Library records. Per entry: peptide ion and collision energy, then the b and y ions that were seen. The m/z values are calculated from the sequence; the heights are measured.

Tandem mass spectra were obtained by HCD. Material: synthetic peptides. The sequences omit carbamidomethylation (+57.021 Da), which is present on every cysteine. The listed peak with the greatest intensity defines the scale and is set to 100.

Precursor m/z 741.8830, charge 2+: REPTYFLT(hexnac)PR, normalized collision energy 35
175.119 24 y1
272.172 31 y2
286.151 83 b2
484.251 3 b4
576.299 6 y3
647.315 13 b5
689.383 5 y4
794.383 19 b6
836.451 10 y5
907.467 17 b7
999.515 11 y6
1100.562 6 y7
1197.615 100 y8
1308.647 7 b9
1326.658 34 y9

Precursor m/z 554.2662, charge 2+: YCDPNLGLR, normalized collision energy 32
175.119 5 y1
324.101 17 b2
335.206 8 y6 2+
345.224 9 y3
439.128 11 b3
458.309 4 y4
472.735 3 y8 2+
572.352 5 y5
669.404 100 y6
784.431 42 y7
944.462 13 y8

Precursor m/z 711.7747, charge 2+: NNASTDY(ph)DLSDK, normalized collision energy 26
147.113 4 y1
229.093 73 b2
262.140 6 y2
300.130 54 b3
349.172 14 y3
387.162 9 b4
462.256 8 y4
518.697 5 y8 2+
562.213 3 y9 2+
577.283 7 y5
597.732 3 y10 2+
654.753 6 y11 2+
820.312 15 y6
935.339 28 y7
961.294 2 b8
1036.387 53 y8
1123.419 100 y9
1194.456 51 y10

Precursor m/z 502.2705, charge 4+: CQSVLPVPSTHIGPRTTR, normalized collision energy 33
175.119 4 y1
289.096 5 b2
344.198 1 y6 2+
376.129 3 b3
400.741 1 y7 2+
408.227 11 y11 3+
469.270 3 y8 2+
475.197 8 b4
519.794 6 y9 2+
563.310 19 y10 2+
588.281 21 b5
611.836 100 y11 2+
661.370 4 y12 2+
685.334 2 b6
687.390 2 y6
709.897 7 y13 2+

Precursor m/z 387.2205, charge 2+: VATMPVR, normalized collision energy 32
171.113 4 b2
175.119 21 y1
251.644 1 y4 2+
274.187 4 y2
371.240 100 y3
502.281 13 y4
603.328 12 y5
674.365 6 y6

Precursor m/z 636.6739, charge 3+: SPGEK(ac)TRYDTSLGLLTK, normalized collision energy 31
147.113 11 y1
185.092 12 b2
242.114 4 b3
248.160 17 y2
361.245 6 y3
371.156 4 b4
531.350 6 y5
538.754 2 b9 2+
589.278 2 b10 2+
633.856 2 y11 2+
644.434 2 y6
684.380 11 y12 2+
717.847 5 b13 2+
769.433 23 y13 2+
832.514 6 y8
833.954 17 y14 2+
862.465 100 y15 2+
910.991 10 y16 2+
947.541 1 y9
1110.604 2 y10